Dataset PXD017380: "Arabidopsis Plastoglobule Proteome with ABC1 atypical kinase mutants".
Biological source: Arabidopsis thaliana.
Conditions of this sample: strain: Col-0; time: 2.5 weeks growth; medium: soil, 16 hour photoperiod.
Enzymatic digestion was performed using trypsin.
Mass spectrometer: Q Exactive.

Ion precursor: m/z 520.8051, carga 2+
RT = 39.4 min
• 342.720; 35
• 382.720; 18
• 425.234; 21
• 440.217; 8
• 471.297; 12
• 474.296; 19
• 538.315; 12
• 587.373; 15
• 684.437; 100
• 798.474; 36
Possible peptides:
  ELNPLDVLK (confidence 99%)
PTMs: none; Formula: C47H81N11O15; Matched intensity: 77%; Bonds covered: 4 of 8; Residues whose order the peaks leave open: E1-L2, D6-K9
Annotated peaks:
ion	m/z
y(4)	474.296
y(5)	587.373
y(6)	684.437
y(6)++	342.720
y(7)	798.474
NPLD internal	440.217